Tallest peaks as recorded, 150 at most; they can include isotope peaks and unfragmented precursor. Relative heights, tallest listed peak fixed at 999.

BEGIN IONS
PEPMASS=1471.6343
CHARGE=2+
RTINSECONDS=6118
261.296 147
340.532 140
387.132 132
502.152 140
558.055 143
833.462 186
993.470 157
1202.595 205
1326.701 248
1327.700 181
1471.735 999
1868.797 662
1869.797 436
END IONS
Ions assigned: b3 = 387.132, b4 = 502.152, y7 = 833.462, y8 = 993.470, y16 = 1868.797, y16 iso1 = 1869.797
Candidates:
* C(cam)PEDVSSSVLPSGDLMC(cam)DC(cam)PQGYQLK (60%)

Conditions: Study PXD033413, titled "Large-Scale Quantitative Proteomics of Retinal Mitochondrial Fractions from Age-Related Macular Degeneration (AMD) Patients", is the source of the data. Biological source: Homo sapiens. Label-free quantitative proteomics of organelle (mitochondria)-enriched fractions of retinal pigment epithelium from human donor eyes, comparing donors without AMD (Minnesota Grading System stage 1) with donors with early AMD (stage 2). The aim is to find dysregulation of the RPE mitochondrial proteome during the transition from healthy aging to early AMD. Sample conditions: material: retinal pigment epithelium, organelle-enriched fraction; clinical group: early AMD (Minnesota Grading System stage 2). Enzymatic digestion was performed using trypsin. The instrument was Orbitrap Fusion Lumos.